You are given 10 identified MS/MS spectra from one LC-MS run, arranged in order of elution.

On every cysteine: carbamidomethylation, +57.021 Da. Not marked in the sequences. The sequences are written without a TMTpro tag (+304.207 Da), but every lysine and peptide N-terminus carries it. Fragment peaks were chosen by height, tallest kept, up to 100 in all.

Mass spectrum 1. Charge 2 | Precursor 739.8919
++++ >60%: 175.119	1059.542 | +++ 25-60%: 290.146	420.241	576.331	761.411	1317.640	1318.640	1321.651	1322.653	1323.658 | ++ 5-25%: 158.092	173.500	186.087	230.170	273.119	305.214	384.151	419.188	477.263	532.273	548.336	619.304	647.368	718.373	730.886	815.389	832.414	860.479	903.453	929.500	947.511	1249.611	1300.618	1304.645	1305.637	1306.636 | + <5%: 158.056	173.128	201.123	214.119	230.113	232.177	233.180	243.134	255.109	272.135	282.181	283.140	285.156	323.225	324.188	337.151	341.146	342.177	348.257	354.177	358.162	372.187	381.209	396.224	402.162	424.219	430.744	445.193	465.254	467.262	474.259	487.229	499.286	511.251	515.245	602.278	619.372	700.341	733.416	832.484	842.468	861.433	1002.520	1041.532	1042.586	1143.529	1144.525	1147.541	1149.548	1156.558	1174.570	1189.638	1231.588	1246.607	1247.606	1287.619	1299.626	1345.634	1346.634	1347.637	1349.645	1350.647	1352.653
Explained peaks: 175.119 is y1; 290.146 is y2; 419.188 is y3; 532.273 is y4; 619.304 is y5; 718.373 is y6; 832.414 is y7; 903.453 is y8; 1002.520 is y9; 1059.542 is y10; 420.241 is b1; 477.263 is b2; 576.331 is b3; 647.368 is b4; 761.411 is b5; 860.479 is b6; 947.511 is b7; 1189.638 is b9; 158.092 is y1-17; 272.135 is y2-18; 273.119 is y2-17; 402.162 is y3-17; 515.245 is y4-17; 602.278 is y5-17; 815.389 is y7-17; 1041.532 is y10-18; 842.468 is b6-18; 929.500 is b7-18; 1042.586 is b8-18; 548.336 is a3; 619.372 is a4; 733.416 is a5; 832.484 is a6; 730.886 is parent-18^2; 173.128 is int. SI-28; 186.087 is int. AN; 201.123 is int. SI; 214.119 is int. NV; 243.134 is int. IE; 285.156 is int. VAN; 342.177 is int. GVAN; 358.162 is int. IED; 372.187 is int. ANVS; 445.193 is int. SIED; 305.214 is intact tag
Plausible peptides:
1. DGVANVSIEDR | almost certain, 99%
PTMs: only the fixed ones; Bond coverage: 10 of 10

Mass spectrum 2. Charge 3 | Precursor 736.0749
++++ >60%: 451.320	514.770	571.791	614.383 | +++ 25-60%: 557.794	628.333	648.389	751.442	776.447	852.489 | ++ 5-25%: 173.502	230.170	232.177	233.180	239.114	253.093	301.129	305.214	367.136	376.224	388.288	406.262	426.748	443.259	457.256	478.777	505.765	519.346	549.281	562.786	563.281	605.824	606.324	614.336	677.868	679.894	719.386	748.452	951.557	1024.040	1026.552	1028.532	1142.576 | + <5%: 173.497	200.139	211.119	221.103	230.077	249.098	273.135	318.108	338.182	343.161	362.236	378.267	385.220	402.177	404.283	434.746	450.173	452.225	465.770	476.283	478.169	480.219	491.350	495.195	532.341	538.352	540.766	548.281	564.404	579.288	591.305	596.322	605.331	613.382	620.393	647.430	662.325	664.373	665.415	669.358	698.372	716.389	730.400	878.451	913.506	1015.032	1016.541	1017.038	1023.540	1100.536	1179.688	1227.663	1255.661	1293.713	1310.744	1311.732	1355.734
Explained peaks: 451.320 is y1; 614.383 is y2; 751.442 is y3; 376.224 is y3^2; 852.489 is y4; 426.748 is y4^2; 951.557 is y5; 476.283 is y5^2; 1293.713 is y8; 406.262 is b1; 519.346 is b2; 648.389 is b3; 776.447 is b4; 913.506 is b5; 457.256 is b5^2; 1028.532 is b6; 514.770 is b6^2; 1142.576 is b7; 571.791 is b7^2; 1255.661 is b8; 628.333 is b8^2; 677.868 is b9^2; 878.451 is b12^2; 505.765 is b6-18^2; 562.786 is b7-18^2; 563.281 is b7-17^2; 669.358 is b9-17^2; 719.386 is b10-18^2; 378.267 is a1; 491.350 is a2; 620.393 is a3; 748.452 is a4; 1227.663 is a8; 730.400 is parent-17^3; 211.119 is int. TH-28; 221.103 is int. TH-18; 230.077 is int. DN; 239.114 is int. TH; 253.093 is int. HD; 273.135 is int. HY-28; 301.129 is int. HY; 338.182 is int. VTH; 343.161 is int. DNI; 367.136 is int. HDN; 402.177 is int. THY; 480.219 is int. HDNI; 495.195 is int. QHDN; 305.214 is intact tag
Plausible peptides:
1. TLEQHDNIVTHYK | almost certain, 99%
PTMs: only the fixed ones; Bond coverage: 12 of 12; Taxon: Rattus norvegicus

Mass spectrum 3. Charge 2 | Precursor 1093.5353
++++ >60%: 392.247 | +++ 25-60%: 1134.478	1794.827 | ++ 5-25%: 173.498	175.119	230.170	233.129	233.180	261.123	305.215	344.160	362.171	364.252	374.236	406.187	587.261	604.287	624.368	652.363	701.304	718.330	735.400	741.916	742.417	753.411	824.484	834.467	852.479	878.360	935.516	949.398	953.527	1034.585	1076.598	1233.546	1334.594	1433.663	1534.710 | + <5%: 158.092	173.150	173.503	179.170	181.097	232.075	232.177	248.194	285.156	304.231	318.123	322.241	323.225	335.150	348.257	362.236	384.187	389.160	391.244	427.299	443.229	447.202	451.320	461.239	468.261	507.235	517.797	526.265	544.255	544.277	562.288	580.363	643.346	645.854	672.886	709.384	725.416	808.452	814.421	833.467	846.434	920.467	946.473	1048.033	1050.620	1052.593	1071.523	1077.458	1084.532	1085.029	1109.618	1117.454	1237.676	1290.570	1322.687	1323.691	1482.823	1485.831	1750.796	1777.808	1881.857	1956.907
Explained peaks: 175.119 is y1; 335.150 is y2; 406.187 is y3; 507.235 is y4; 604.287 is y5; 718.330 is y6; 878.360 is y7; 949.398 is y8; 1077.458 is y9; 1134.478 is y10; 1233.546 is y11; 1334.594 is y12; 1433.663 is y13; 1534.710 is y14; 1794.827 is y16; 392.247 is b1; 652.363 is b3; 753.411 is b4; 852.479 is b5; 953.527 is b6; 1052.593 is b7; 1109.618 is b8; 1237.676 is b9; 158.092 is y1-17; 318.123 is y2-17; 389.160 is y3-17; 587.261 is y5-17; 701.304 is y6-17; 1117.454 is y10-17; 1777.808 is y16-17; 735.400 is b4-18; 834.467 is b5-18; 935.516 is b6-18; 1034.585 is b7-18; 364.252 is a1; 624.368 is a3; 725.416 is a4; 824.484 is a5; 1084.532 is parent-18^2; 1085.029 is parent-17^2; 232.075 is int. AC; 233.129 is int. PY-28; 261.123 is int. PY; 285.156 is int. VGQ; 344.160 is int. PYT-18; 362.171 is int. PYT; 384.187 is int. NPTA; 461.239 is int. PYTV; 562.288 is int. PYTVT; 305.215 is intact tag
Plausible peptides:
1. SPYTVTVGQACNPTACR | almost certain, 99%
PTMs: only the fixed ones; Bond coverage: 15 of 16; Taxon: Rattus norvegicus

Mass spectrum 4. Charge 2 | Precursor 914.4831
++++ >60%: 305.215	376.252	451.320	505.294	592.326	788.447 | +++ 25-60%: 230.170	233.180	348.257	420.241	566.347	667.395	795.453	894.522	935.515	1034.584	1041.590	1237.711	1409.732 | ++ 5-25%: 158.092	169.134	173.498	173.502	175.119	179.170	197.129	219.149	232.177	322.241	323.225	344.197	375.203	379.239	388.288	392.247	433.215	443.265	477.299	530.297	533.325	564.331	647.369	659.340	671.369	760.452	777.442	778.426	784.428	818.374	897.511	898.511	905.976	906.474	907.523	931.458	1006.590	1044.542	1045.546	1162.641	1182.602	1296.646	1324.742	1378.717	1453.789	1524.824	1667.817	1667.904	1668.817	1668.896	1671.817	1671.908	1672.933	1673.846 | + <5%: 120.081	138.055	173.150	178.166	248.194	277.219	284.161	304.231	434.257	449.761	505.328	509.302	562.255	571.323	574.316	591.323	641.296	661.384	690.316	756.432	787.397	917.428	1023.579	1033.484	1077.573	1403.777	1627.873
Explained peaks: 175.119 is y1; 433.215 is y4; 562.255 is y5; 690.316 is y6; 818.374 is y7; 931.458 is y8; 1044.542 is y9; 420.241 is b1; 533.325 is b2; 647.369 is b3; 784.428 is b4; 897.511 is b5; 158.092 is y1-17; 1378.717 is b9-17; 392.247 is a1; 505.328 is a2; 756.432 is a4; 905.976 is parent-17^2; 305.215 is intact tag; 906.474 is parent-17^2 13C
Plausible peptides:
1. DLNHLLQQESGNR | highly likely, 90%
PTMs: only the fixed ones; Bond coverage: 10 of 12

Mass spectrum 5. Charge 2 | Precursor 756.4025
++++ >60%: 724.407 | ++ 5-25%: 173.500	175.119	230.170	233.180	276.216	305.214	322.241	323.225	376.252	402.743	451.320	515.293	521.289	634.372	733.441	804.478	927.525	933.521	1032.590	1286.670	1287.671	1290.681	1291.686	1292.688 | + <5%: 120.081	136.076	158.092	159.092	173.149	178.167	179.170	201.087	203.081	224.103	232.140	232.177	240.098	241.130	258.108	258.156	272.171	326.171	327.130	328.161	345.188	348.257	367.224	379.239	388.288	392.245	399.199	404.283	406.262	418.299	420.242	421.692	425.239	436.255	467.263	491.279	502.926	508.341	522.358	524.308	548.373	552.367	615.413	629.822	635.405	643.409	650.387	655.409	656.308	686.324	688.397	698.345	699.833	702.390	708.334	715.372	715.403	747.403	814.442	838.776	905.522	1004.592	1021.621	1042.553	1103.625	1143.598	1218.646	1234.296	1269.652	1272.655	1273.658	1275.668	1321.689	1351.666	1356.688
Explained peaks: 175.119 is y1; 708.334 is y6; 406.262 is b1; 521.289 is b2; 634.372 is b3; 733.441 is b4; 804.478 is b5; 933.521 is b6; 1032.590 is b7; 1103.625 is b8; 158.092 is y1-17; 258.156 is y2-64; 345.188 is y3-64; 515.293 is y5-64; 715.372 is y7-64; 814.442 is y8-64; 927.525 is y9-64; 1042.553 is y10-64; 905.522 is a6; 1004.592 is a7; 724.407 is parent-64^2; 747.403 is parent-18^2; 305.214 is intact tag
Plausible peptides:
1. TDLVAEVASM(ox)R | almost certain, 99%
PTMs: oxidation on M10; Bond coverage: 9 of 10

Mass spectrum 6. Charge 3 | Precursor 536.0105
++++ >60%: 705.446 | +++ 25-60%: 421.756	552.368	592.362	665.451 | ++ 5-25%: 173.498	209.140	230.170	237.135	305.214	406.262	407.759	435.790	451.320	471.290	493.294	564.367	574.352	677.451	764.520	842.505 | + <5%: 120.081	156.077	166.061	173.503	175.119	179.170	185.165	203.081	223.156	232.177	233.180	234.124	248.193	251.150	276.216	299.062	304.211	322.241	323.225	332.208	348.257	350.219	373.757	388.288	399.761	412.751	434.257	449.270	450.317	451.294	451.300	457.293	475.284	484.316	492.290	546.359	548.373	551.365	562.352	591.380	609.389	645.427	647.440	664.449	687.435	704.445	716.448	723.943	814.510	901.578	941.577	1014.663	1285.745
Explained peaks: 451.320 is y1; 552.368 is y2; 665.451 is y3; 764.520 is y4; 901.578 is y5; 451.294 is y5^2; 1014.663 is y6; 406.262 is b1; 493.294 is b2; 592.362 is b3; 705.446 is b4; 842.505 is b5; 421.756 is b5^2; 941.577 is b6; 471.290 is b6^2; 647.440 is y3-18; 373.757 is y4-18^2; 475.284 is b2-18; 574.352 is b3-18; 687.435 is b4-18; 412.751 is b5-18^2; 564.367 is a3; 677.451 is a4; 814.510 is a5; 209.140 is int. HV-28; 223.156 is int. LH-28; 237.135 is int. HV; 251.150 is int. LH; 350.219 is int. VLH; 305.214 is intact tag
Plausible peptides:
1. TSVLHVLTK | almost certain, 99%
PTMs: only the fixed ones; Bond coverage: 8 of 8; Taxon: Rattus norvegicus

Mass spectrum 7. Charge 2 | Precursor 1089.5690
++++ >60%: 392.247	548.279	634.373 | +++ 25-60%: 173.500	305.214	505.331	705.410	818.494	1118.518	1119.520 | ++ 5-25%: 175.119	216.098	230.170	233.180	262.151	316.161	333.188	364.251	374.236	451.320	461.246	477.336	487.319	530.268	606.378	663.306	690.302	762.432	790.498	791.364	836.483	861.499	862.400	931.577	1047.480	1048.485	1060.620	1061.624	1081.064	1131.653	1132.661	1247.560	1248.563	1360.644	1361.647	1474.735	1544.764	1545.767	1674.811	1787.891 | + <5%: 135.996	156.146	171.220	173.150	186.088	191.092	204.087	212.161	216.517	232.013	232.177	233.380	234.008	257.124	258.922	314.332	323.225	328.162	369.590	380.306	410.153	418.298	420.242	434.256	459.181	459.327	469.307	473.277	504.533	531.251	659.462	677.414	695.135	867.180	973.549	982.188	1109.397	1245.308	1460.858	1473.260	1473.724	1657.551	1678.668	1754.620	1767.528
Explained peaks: 175.119 is y1; 262.151 is y2; 333.188 is y3; 461.246 is y4; 548.279 is y5; 663.306 is y6; 791.364 is y7; 862.400 is y8; 1047.480 is y10; 1118.518 is y11; 1247.560 is y12; 1360.644 is y13; 1473.724 is y14; 1544.764 is y15; 392.247 is b1; 505.331 is b2; 634.373 is b3; 705.410 is b4; 818.494 is b5; 931.577 is b6; 1060.620 is b7; 1131.653 is b8; 316.161 is y3-17; 530.268 is y5-18; 531.251 is y5-17; 487.319 is b2-18; 364.251 is a1; 477.336 is a2; 606.378 is a3; 677.414 is a4; 790.498 is a5; 1081.064 is parent-17^2; 186.088 is int. GQ; 216.098 is int. SQ; 257.124 is int. AGQ; 328.162 is int. QAQ; 459.181 is int. QDSQ; 305.214 is intact tag; 1048.485 is y10 13C; 1061.624 is b7 13C; 1119.520 is y11 13C; 1248.563 is y12 13C; 1361.647 is y13 13C
Plausible peptides:
1. SIEALLEAGQAQDSQASR | almost certain, 99%
PTMs: only the fixed ones; Bond coverage: 16 of 17; Taxon: Rattus norvegicus

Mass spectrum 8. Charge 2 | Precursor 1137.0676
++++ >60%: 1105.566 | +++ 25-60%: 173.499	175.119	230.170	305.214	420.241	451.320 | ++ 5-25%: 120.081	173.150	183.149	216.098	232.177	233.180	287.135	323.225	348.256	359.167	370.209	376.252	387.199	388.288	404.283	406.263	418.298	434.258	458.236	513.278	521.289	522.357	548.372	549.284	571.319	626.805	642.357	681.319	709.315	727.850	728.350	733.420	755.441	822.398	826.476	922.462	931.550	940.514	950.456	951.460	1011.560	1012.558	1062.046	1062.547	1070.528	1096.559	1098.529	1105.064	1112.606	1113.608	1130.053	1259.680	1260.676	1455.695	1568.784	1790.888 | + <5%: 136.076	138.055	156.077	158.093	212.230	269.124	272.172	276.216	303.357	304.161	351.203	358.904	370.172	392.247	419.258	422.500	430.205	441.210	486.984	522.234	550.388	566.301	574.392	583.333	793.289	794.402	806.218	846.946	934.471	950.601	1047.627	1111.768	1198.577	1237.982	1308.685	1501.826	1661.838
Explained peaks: 175.119 is y1; 304.161 is y2; 522.234 is y4; 420.241 is b1; 549.284 is b2; 709.315 is b3; 822.398 is b4; 950.456 is b5; 1198.577 is b7; 158.093 is y1-17; 287.135 is y2-17; 387.199 is y3-64; 458.236 is y4-64; 571.319 is y5-64; 642.357 is y6-64; 755.441 is y7-64; 826.476 is y8-64; 1011.560 is y10-64; 1112.606 is y11-64; 1259.680 is y12-64; 392.247 is a1; 521.289 is a2; 681.319 is a3; 794.402 is a4; 922.462 is a5; 1105.064 is parent-64^2; 370.209 is int. ANAL; 120.081 is imm F; 305.214 is intact tag; 951.460 is b5 13C; 1012.558 is y10-64 13C; 1113.608 is y11-64 13C
Plausible peptides:
1. DECLQFTANALALAM(ox)ER | almost certain, 99%
PTMs: oxidation on M15; Bond coverage: 9 of 16

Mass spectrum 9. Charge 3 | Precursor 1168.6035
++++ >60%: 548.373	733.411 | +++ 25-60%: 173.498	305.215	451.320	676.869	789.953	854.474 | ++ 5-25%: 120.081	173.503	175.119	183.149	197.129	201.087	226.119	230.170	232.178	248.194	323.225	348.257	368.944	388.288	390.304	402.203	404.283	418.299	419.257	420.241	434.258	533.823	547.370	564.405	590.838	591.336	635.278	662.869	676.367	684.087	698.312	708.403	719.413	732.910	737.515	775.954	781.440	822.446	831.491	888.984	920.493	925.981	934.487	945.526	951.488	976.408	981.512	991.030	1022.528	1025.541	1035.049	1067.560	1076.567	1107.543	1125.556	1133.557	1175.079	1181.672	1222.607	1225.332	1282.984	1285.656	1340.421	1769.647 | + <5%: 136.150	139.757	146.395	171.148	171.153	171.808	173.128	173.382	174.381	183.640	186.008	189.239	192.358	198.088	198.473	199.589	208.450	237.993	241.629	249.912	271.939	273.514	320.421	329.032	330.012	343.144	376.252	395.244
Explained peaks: 451.320 is y1; 548.373 is y2; 708.403 is y3; 822.446 is y4; 951.488 is y5; 1022.528 is y6; 1222.607 is y8; 737.515 is b1; 533.823 is b4^2; 1181.672 is b5; 591.336 is b5^2; 676.869 is b7^2; 733.411 is b8^2; 789.953 is b9^2; 854.474 is b10^2; 934.487 is b11^2; 991.030 is b12^2; 781.440 is b9-17^2; 925.981 is b11-17^2; 1025.541 is b13-18^2; 201.087 is int. AE; 305.215 is intact tag
Plausible peptides:
1. KAEEDGNLLECISTLAEAENCPK | highly likely, 90%
PTMs: only the fixed ones; Bond coverage: 16 of 22; Taxon: Rattus norvegicus

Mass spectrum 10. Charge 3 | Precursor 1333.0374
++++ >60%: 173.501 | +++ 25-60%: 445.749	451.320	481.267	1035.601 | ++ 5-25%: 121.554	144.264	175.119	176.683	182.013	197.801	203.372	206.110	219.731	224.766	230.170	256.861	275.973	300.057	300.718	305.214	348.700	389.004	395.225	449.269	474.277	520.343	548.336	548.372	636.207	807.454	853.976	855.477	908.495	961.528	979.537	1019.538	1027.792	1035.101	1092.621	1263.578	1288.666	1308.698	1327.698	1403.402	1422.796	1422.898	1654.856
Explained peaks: 175.119 is y1; 853.976 is y12^2; 1288.666 is y22^2; 449.269 is b2; 548.336 is b3; 807.454 is b6; 908.495 is b7; 979.537 is b8; 1092.621 is b9; 1308.698 is b11; 961.528 is b8-18; 520.343 is a3; 305.214 is intact tag
Plausible peptides:
1. SGVSTATAITDIPSGNLAGSGEAGKLEEVMQELR | highly likely, 90%
PTMs: only the fixed ones; Bond coverage: 10 of 33; Taxon: Rattus norvegicus

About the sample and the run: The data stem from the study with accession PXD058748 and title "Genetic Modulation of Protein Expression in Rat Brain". The sample comes from Rattus norvegicus. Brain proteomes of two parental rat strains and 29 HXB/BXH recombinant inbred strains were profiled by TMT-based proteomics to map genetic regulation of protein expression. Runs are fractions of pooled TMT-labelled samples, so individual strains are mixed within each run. Recorded for this sample: material: whole brain. Digestion was done with trypsin. Spectra from Orbitrap Fusion, fragmentation method HCD.